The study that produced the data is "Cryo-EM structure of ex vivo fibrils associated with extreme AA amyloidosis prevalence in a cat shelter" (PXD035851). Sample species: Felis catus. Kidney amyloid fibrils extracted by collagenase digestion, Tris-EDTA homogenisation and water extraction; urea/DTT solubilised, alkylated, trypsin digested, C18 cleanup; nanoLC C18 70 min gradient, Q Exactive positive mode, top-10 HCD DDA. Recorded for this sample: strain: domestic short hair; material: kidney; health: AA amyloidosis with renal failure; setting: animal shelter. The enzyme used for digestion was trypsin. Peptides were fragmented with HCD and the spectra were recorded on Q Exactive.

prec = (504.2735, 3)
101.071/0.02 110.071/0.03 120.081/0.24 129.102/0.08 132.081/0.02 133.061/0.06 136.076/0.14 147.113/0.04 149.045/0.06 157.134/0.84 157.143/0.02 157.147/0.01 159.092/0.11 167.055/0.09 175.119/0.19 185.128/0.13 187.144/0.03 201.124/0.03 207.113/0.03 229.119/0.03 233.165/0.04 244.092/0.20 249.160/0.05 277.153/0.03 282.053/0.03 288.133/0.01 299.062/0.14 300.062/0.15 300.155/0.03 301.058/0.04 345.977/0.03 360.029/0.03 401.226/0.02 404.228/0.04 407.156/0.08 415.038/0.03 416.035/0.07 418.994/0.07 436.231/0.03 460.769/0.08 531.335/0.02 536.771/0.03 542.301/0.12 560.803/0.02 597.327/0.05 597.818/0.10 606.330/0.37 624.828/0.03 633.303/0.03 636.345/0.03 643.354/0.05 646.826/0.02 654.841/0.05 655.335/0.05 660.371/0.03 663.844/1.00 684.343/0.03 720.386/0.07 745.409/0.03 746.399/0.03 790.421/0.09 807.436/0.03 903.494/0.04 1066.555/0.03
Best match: AIDQYIFELSRR (confidence 99%)
Modified residues: none
Chemical formula: C68H107N19O20
Theoretical neutral mass: 1509.7940 Da
Precursor mass error: +3.1 ppm
Explained intensity: 72%
Bonds covered: 8 of 11
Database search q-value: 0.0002
Protein: Vitamin D-binding protein (GC, A0ABI7XRM3)
Position in protein: 342-353
Precursor neutral mass: 1509.799 Da
Annotated peaks:
  101.071 immonium Q
  120.081 immonium F
  136.076 immonium Y
  157.134 a(2)
  175.119 y(1)
  185.128 b(2)
  201.124 internal LS
  229.119 internal ID
  244.092 internal DQ
  249.160 internal YI-CO
  277.153 internal YI
  300.155 b(3)
  401.226 y(3)-NH3
  404.228 y(6)^2
  407.156 internal DQY
  460.769 y(7)^2
  531.335 y(4)
  542.301 y(8)^2
  597.327 y(9)-H2O^2
  597.818 y(9)-NH3^2
  606.330 y(9)^2
  643.354 y(5)-NH3
  654.841 y(10)-H2O^2
  655.335 y(10)-NH3^2
  663.844 y(10)^2
  720.386 y(11)^2
  790.421 y(6)-NH3